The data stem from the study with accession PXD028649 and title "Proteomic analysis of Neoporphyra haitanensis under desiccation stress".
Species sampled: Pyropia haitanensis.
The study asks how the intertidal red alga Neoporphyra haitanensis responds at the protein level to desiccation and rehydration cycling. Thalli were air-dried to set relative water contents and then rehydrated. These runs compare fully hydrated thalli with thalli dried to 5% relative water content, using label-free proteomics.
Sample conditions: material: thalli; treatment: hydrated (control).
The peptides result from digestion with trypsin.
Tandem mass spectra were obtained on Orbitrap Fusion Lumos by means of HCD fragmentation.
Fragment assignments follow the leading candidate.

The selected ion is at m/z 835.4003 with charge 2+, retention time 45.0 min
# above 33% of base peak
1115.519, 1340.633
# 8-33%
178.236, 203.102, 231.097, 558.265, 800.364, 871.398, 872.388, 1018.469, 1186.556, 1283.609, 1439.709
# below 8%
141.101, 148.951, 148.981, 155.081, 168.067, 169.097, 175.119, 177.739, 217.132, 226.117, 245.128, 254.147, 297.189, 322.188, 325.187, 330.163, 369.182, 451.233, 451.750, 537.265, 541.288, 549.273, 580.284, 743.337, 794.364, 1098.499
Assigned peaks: 175.119 -> y1 +R; 322.188 -> y2 +F; 451.233 -> y3 +E; 580.284 -> y4 +E; 743.337 -> y5 +Y; 800.364 -> y6 +G; 871.398 -> y7 +A; 1018.469 -> y8 +F; 1115.519 -> y9 +P; 558.265 -> y9²⁺; 1186.556 -> y10 +A; 1283.609 -> y11 +P; 1340.633 -> y12 +G; 1439.709 -> y13 +V; 231.097 -> b2 +TE; 330.163 -> b3 +V; 1098.499 -> y9-NH3; 369.182 -> b4-H2O; 537.265 -> b6-H2O; 203.102 -> a2; 141.101 -> internal PA-CO; 155.081 -> internal GP; 169.097 -> internal PA; 217.132 -> internal PF-CO; 226.117 -> internal GPA; 245.128 -> internal PF; 325.187 -> internal VGPA
What it could be:
  TEVGPAPFAGYEEFR (0.99)
Modified residues: none
Molecular formula: C77H108N18O24
Calculated monoisotopic mass: 1668.7784 Da
Share of listed intensity explained: 88%
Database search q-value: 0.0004
Protein: Uncharacterized protein (I4F81_000603, A0ACC3BJ39)
Precursor neutral mass: 1668.786 Da
Stretches of unproven order: T1-E2